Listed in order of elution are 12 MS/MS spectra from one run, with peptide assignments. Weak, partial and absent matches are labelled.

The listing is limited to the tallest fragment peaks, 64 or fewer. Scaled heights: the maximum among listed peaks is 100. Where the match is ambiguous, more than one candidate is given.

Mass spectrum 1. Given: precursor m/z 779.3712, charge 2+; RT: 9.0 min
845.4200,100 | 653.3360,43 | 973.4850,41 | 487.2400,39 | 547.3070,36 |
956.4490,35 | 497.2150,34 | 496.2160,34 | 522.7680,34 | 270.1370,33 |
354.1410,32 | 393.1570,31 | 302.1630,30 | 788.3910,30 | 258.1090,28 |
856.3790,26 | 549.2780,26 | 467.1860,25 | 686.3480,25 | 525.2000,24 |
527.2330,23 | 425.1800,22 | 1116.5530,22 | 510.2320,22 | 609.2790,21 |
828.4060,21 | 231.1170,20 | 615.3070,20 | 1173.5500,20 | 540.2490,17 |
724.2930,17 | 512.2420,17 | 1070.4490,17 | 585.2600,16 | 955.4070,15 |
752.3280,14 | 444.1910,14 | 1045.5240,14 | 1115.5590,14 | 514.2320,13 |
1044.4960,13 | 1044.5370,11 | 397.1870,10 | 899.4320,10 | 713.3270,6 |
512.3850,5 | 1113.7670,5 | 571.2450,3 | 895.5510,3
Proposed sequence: ADAAGGAAGAGGGAGGGEKR
P(correct): 0.90
Other candidates: none
Chemical formula: C60H100N24O25; Calculated mass: 1556.7291 Da; Error: -0.8 ppm; Protein: MalT-like TPR region domain-containing protein (CHLRE_06g267300v5, A0A2K3DN49); Observed mass: 1556.728 Da; Order taken from the database: A1-D2, G9-A10, G12-A14, G15-R20
Interpreted peaks: 258.1090 [b3]; 425.1800 [b6-H2O]; 487.2400 [y12++]; 496.2160 [b7-H2O]; 514.2320 [b7]; 522.7680 [y13++]; 549.2780 [y14-H2O++]; 585.2600 [b8]; 615.3070 [y16++]; 686.3480 [y18++]; 713.3270 [b10]; 752.3280 [b11-H2O]; 788.3910 [y9]; 828.4060 [y10-NH3]; 845.4200 [y10]; 899.4320 [y11-NH3]; 955.4070 [b14]; 956.4490 [y12-NH3]; 973.4850 [y12]; 1044.5370 [y13]; 1115.5590 [y14]

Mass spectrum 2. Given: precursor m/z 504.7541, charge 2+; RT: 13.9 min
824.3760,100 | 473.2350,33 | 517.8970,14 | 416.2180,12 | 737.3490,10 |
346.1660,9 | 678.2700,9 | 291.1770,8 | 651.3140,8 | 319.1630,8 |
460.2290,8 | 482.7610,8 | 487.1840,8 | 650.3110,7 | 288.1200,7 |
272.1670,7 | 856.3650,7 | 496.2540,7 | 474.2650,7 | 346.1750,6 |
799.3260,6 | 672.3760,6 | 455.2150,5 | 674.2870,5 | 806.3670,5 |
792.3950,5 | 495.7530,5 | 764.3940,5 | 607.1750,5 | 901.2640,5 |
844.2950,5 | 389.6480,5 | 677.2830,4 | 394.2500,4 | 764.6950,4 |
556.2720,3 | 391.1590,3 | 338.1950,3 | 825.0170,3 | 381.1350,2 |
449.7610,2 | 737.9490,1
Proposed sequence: AISYTGPN[Deamidated]GK
P(correct): 0.95
Other candidates: none
Chemical formula: C44H69N11O16; Calculated mass: 1007.4924 Da; Error: +1.3 ppm; Protein: Malate synthase (MS1, Q6X898); Observed mass: 1007.494 Da; Order taken from the database: A1-I2, Y4-T5, N8-K10
Interpreted peaks: 319.1630 [y3]; 416.2180 [y4]; 460.2290 [y9-H2O++]; 473.2350 [y5]; 495.7530 [precursor-H2O++]; 556.2720 [y6-H2O]; 737.3490 [y7]; 806.3670 [y8-H2O]; 824.3760 [y8]

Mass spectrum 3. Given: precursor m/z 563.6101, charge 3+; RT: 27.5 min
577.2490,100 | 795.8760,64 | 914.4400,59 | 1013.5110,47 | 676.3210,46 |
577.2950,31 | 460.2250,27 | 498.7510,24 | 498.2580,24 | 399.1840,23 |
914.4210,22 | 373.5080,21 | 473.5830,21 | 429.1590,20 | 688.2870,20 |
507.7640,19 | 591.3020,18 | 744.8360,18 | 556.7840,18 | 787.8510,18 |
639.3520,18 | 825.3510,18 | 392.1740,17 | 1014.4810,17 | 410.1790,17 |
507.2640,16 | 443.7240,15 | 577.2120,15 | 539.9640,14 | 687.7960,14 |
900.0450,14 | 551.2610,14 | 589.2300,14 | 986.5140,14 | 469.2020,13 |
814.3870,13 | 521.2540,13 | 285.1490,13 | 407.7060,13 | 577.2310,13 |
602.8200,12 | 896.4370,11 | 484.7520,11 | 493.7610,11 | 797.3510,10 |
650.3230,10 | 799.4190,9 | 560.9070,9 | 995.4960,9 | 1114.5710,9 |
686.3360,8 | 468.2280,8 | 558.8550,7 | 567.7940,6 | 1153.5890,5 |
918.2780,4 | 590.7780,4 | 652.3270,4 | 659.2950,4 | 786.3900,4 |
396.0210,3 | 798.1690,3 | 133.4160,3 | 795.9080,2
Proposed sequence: VN[Deamidated]GQHIYTVVNAGC[Carbamidomethyl]R
P(correct): 0.60
Other candidates: none
Observed mass: 1687.808 Da
Interpreted peaks: 392.1740 [y3]; 498.2580 [b9-H2O++]; 498.7510 [b9-NH3++]; 507.2640 [b9++]; 507.7640 [b9++ isotope]; 556.7840 [b10++]; 567.7940 [y10-H2O++]; 577.2490 [y5]; 650.3230 [b6]; 659.2950 [y6-NH3]; 676.3210 [y6]; 896.4370 [b8-H2O]; 914.4400 [b8]; 995.4960 [b9-H2O]; 1013.5110 [b9]

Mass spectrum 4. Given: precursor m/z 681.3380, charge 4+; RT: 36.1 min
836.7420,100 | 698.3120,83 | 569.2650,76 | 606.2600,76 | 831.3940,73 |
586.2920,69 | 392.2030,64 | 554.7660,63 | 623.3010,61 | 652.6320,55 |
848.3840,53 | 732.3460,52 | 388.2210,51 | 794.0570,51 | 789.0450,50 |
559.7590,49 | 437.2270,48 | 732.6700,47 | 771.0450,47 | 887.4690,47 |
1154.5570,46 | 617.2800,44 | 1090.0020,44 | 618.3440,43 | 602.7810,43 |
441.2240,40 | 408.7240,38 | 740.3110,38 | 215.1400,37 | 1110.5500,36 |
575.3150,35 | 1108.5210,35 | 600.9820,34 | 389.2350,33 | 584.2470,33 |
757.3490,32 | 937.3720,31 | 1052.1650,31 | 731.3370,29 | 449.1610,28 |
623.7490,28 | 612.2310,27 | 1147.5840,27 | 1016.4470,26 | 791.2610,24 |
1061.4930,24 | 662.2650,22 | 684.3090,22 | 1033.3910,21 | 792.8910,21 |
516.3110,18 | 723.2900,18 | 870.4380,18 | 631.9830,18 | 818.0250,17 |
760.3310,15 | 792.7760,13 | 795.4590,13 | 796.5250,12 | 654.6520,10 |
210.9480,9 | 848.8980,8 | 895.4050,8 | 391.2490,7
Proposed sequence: TLQAIQYHAEHGEVC[Carbamidomethyl]PANWKPGSK via the M+1 peak
P(correct): 0.60
Other candidates: none
Observed mass: 2721.323 Da (M+1 peak)
Interpreted peaks: 215.1400 [b2]; 388.2210 [y4]; 408.7240 [y7++]; 516.3110 [y5]; 731.3370 [b13-NH3++]; 732.3460 [y19+++]; 887.4690 [y8]; 1154.5570 [y20++]

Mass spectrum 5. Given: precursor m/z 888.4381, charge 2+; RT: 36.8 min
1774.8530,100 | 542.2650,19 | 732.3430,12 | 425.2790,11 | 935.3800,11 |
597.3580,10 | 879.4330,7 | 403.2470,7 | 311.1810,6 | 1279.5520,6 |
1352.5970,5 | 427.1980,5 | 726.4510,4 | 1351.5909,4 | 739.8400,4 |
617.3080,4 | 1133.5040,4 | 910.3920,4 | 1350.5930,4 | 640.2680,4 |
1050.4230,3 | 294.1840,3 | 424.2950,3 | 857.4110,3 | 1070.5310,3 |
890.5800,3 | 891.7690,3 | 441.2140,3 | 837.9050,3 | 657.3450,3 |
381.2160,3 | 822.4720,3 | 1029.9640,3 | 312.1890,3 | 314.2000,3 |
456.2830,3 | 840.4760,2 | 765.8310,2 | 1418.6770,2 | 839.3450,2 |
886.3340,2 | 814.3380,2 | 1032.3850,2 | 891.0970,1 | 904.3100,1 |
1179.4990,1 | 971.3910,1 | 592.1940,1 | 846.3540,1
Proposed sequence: TPLLATKN[Deamidated]DYDTMYK via the M+1 peak
P(correct): 0.80
Other candidates: none
Observed mass: 1774.862 Da (M+1 peak)
Interpreted peaks: 294.1840 [b3-H2O]; 312.1890 [b3]; 425.2790 [b4]; 441.2140 [y3]; 542.2650 [y4]; 597.3580 [b6]; 617.3080 [b11++]; 640.2680 [y10++]; 732.3430 [y12++]; 822.4720 [b8-H2O]; 840.4760 [b8]; 879.4330 [precursor-NH3++]; 935.3800 [y7]; 1032.3850 [y8-H2O]; 1050.4230 [y8]; 1279.5520 [y10]; 1350.5930 [y11]; 1351.5909 [y11 isotope]; 1352.5970 [y11 2nd isotope]; 1774.8530 [precursor]

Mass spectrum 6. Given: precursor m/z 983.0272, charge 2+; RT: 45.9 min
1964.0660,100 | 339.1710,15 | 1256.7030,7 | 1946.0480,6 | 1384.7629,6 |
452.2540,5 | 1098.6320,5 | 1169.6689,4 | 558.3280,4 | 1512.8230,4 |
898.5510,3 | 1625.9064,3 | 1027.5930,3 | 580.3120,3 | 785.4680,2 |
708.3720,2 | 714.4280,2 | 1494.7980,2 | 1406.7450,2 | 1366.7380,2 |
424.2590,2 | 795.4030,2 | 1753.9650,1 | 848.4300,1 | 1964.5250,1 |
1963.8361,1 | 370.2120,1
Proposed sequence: LQQQVQRGPGSARQPTGR via the M+1 peak
P(correct): 0.40
Other candidates: LQQQVQRGPGSARQ[Deamidated]PTGR, 0.15
Either deamidation, or the instrument picked a heavier isotope.
Observed mass: 1964.040 Da (M+1 peak)
Interpreted peaks under the best match: 370.2120 [b3]; 580.3120 [b5-NH3]; 708.3720 [b6-NH3]; 1406.7450 [b13]; 1964.0660 [precursor]

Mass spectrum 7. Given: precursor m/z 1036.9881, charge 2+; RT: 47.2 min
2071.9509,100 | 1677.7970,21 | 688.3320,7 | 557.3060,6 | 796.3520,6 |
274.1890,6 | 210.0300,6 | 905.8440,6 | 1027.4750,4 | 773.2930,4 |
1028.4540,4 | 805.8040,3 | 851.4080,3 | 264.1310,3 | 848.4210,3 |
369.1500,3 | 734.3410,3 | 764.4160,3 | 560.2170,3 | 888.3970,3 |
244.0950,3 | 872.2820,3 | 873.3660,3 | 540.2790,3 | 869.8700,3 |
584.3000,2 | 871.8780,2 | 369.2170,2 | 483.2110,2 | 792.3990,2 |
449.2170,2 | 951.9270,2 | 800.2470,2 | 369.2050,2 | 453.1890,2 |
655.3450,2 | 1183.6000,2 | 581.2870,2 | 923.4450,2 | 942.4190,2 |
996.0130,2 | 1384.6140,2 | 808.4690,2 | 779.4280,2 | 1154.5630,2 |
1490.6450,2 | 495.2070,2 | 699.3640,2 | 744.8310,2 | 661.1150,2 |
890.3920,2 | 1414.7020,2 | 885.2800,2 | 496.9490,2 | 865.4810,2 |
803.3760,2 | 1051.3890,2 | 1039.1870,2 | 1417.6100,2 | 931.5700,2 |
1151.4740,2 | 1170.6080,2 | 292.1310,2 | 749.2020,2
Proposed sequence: GLGAGDLAHEGGFSDMPADVR via the M+1 peak
P(correct): 0.85
Other candidates: none
Chemical formula: C87H134N26O31S; Calculated mass: 2070.9429 Da; Observed mass: 2071.962 Da (M+1 peak); Order taken from the database: G1-L7, E10-F13, P17-D19, V20-R21
Interpreted peaks: 274.1890 [y2]; 540.2790 [y5-NH3]; 557.3060 [y5]; 584.3000 [b7]; 655.3450 [b8]; 688.3320 [y6]; 744.8310 [y14++]; 792.3990 [b9]; 803.3760 [y7]; 873.3660 [y8-NH3]; 890.3920 [y8]; 942.4190 [y19-H2O++]; 1027.4750 [precursor-H2O++]; 1384.6140 [b15]; 1417.6100 [y13]; 2071.9509 [precursor]

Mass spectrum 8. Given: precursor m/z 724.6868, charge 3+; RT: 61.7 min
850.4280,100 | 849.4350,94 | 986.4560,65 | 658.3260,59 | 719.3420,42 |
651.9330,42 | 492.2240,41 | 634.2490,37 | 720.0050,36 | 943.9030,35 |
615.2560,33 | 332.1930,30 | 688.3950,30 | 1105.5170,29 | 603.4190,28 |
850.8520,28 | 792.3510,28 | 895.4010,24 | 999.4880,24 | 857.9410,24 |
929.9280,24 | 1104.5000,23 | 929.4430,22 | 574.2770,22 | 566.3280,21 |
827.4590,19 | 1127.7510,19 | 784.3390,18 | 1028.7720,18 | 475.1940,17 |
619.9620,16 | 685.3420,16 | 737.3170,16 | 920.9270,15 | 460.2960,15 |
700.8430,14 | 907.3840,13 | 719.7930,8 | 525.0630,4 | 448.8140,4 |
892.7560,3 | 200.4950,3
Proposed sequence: SLNC[Carbamidomethyl]PIFHVN[Deamidated]ADDVESVVR
P(correct): 0.75
Other candidates: none
Observed mass: 2171.039 Da
Interpreted peaks: 460.2960 [y4]; 475.1940 [b4]; 619.9620 [y16+++]; 685.3420 [b6]; 688.3950 [y6]; 792.3510 [b14++]; 849.4350 [y15++]; 920.9270 [y16-NH3++]; 929.4430 [y16++]; 986.4560 [y17++]; 1104.5000 [y10]

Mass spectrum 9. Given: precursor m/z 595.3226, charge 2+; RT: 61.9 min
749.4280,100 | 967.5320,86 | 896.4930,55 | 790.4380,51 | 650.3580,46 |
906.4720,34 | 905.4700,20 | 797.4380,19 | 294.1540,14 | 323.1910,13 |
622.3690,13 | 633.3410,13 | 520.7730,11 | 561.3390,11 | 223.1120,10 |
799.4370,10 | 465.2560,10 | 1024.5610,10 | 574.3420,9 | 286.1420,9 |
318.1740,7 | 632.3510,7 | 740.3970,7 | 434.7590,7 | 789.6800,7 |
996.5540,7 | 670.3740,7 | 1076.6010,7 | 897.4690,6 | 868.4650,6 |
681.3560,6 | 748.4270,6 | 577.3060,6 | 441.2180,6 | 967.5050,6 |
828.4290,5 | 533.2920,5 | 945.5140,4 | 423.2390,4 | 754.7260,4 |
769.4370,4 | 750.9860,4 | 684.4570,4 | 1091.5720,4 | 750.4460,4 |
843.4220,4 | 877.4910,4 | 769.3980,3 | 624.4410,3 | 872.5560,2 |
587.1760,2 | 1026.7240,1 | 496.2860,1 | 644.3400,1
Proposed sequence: VGAVHSVVFAGF
P(correct): 0.65
Other candidates: none
Observed mass: 1188.631 Da
Interpreted peaks: 223.1120 [y2]; 441.2180 [y4]; 533.2920 [b6-H2O]; 622.3690 [a7]; 632.3510 [b7-H2O]; 650.3580 [b7]; 749.4280 [b8]; 896.4930 [b9]; 967.5320 [b10]; 996.5540 [a11]; 1024.5610 [b11]

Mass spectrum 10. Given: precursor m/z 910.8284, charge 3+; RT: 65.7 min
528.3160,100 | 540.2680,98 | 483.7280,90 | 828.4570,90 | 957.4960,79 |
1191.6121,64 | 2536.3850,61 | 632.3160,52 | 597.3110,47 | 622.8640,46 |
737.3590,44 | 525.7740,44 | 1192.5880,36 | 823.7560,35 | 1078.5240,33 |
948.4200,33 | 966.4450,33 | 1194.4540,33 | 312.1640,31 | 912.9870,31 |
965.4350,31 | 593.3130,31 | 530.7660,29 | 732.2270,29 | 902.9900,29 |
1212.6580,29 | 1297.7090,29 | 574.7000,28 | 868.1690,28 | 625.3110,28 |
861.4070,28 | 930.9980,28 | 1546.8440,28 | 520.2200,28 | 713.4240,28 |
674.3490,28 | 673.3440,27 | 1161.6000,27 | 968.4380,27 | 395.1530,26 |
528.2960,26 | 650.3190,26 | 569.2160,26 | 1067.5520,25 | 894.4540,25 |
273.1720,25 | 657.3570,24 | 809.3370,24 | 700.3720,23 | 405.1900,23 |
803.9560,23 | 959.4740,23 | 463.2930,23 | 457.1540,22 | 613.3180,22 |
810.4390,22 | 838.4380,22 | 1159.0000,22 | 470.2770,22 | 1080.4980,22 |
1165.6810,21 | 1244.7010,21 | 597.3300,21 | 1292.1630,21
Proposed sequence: GHLDNISNNLLIGAINIEN[Deamidated]GKPNAVK via the M+1 peak
P(correct): 0.90
Other candidates: none
Chemical formula: C118H197N35O39; Calculated mass: 2728.4508 Da; Protein: Aconitate hydratase, mitochondrial (CHLRE_01g042750v5, A0A2K3E7I5); Observed mass: 2729.463 Da (M+1 peak); Order taken from the database: G1-I6, I12-A14, I15-I17, G20-K21, P22-V25
Interpreted peaks: 405.1900 [b4-H2O]; 520.2200 [b5-NH3]; 528.3160 [y5]; 530.7660 [b10-H2O++]; 632.3160 [b6-H2O]; 650.3190 [b6]; 713.4240 [y7]; 737.3590 [b7]; 828.4570 [y8]; 948.4200 [b9-NH3]; 957.4960 [y9]; 965.4350 [b9]; 966.4450 [b9 isotope]; 1078.5240 [b10]; 1191.6121 [b11]; 1292.1630 [b25++]; 1297.7090 [y12]

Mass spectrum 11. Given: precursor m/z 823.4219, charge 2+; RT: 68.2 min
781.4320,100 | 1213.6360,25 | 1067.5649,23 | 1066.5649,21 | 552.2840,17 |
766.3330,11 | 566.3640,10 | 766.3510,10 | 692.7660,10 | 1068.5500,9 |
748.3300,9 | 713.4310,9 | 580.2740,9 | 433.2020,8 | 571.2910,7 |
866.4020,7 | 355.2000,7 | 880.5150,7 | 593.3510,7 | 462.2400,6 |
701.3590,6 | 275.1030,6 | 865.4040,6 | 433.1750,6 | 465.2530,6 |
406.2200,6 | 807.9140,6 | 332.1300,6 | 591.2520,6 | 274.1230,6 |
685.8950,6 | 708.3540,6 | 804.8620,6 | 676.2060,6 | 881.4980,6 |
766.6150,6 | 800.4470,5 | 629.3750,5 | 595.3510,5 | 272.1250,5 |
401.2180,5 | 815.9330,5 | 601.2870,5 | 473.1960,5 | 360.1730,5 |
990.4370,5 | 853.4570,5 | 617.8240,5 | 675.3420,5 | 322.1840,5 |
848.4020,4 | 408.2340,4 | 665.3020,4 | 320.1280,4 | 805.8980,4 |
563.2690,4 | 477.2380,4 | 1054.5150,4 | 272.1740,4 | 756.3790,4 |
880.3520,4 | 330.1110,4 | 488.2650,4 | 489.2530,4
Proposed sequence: N[Deamidated]GFLFGEVPINGQPR
P(correct): 0.95
Other candidates: none
Chemical formula: C75H112N20O22; Calculated mass: 1644.8260 Da; Error: +2.0 ppm; Observed mass: 1644.829 Da; Order taken from the database: N1-F3, G6-E7, P9-I10, N11-Q13, P14-R15
Interpreted peaks: 272.1740 [y2]; 320.1280 [b3]; 433.2020 [b4]; 465.2530 [int(GFLF)]; 552.2840 [a5]; 571.2910 [y5]; 580.2740 [b5]; 748.3300 [b7-H2O]; 766.3330 [b7]; 781.4320 [y7]; 865.4040 [b8]; 880.5150 [y8]; 1066.5649 [y10]; 1067.5649 [y10 isotope]; 1213.6360 [y11]

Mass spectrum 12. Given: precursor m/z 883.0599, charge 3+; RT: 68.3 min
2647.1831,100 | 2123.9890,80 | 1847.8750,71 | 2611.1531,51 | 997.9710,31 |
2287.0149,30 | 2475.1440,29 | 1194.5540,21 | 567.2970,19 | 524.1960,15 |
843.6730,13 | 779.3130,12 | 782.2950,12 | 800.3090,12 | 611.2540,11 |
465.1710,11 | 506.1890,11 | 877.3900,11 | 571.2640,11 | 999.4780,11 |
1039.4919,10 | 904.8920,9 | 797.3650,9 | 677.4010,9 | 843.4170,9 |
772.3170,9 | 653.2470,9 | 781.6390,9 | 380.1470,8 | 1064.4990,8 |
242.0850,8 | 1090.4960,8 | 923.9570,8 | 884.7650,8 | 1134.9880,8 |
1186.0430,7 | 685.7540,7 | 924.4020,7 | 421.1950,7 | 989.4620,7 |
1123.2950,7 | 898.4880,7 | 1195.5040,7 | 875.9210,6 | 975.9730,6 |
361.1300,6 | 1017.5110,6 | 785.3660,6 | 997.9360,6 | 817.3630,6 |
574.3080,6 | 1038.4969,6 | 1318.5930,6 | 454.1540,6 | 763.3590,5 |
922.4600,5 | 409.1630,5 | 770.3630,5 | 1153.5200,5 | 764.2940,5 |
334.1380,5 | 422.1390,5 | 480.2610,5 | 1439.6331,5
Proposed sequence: DGSTYEFPVNHTFNDN[Deamidated]QISWFK
P(correct): 0.55
Other candidates: DGSTYEFPVNHTFNDNQ[Deamidated]ISWFK, 0.20
The site of the modification is ambiguous.
Observed mass: 2646.158 Da
Interpreted peaks under the best match: 361.1300 [b4]; 480.2610 [y3]; 506.1890 [b5-H2O]; 524.1960 [b5]; 567.2970 [y4]; 653.2470 [b6]; 772.3170 [a7]; 782.2950 [b7-H2O]; 800.3090 [b7]; 817.3630 [y13-H2O++]; 875.9210 [y14++]; 877.3900 [precursor-NH3+++]; 989.4620 [y16-NH3++]; 997.9710 [y16++]; 1038.4969 [y8]; 1186.0430 [y19-NH3++]; 1194.5540 [y19++]; 1847.8750 [y15]; 2123.9890 [y17]; 2287.0149 [y18]; 2475.1440 [y20]; 2647.1831 [precursor]

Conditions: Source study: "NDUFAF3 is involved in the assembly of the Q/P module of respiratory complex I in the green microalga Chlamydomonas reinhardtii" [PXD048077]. The sample was prepared from Chlamydomonas reinhardtii. The study asks how mitochondrial complex I, including the ferredoxin bridge and carbonic anhydrase domain, is assembled in Chlamydomonas reinhardtii, focusing on the assembly factor NDUFAF3. Mitochondria from a strain with C-terminally 3xFLAG-tagged NDUFAF3 were used for anti-FLAG immunoprecipitations, compared with wild-type mitochondria. Protein G immunoprecipitations with or without TYKY antibodies were also run, and interacting proteins were identified by mass spectrometry. Sample conditions: material: purified mitochondria; extract: immunoprecipitation eluate. The enzyme used for digestion was trypsin. Recorded on Q Exactive.